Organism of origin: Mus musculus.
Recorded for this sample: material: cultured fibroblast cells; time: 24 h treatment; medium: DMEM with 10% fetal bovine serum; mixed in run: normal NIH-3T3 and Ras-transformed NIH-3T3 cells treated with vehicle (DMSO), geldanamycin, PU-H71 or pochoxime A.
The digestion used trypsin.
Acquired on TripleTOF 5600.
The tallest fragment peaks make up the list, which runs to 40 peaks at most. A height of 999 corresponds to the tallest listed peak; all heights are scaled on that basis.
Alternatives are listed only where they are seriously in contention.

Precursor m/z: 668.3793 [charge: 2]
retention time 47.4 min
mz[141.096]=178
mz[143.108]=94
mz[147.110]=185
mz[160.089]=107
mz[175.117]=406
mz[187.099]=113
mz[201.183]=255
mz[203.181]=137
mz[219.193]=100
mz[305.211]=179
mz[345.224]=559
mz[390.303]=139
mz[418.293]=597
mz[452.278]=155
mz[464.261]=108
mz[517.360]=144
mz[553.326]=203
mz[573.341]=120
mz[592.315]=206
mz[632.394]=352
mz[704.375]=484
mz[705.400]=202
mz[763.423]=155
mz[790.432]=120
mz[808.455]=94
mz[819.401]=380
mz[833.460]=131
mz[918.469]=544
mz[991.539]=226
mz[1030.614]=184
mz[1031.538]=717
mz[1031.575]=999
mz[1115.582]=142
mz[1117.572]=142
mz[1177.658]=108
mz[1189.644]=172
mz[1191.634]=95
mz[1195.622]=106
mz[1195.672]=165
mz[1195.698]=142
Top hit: [iTRAQ8plex]-LESELDGLR (probable)
Modified residues: an iTRAQ 8-plex tag on the N-terminus
Molecular formula: C50[13C]7H98N15[15N]O20
Calculated mass: 1334.7348 Da
Intensity explained: 28%
Backbone bonds with an ion: 4 of 8
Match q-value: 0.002
Organism: Mus musculus
Peak identities: 175.117 [y1] | 345.224 [y3] | 390.303 [a1] | 418.293 [b1] | 573.341 [y5] | 763.423 [b4] | 918.469 [y8] | 991.539 [b6]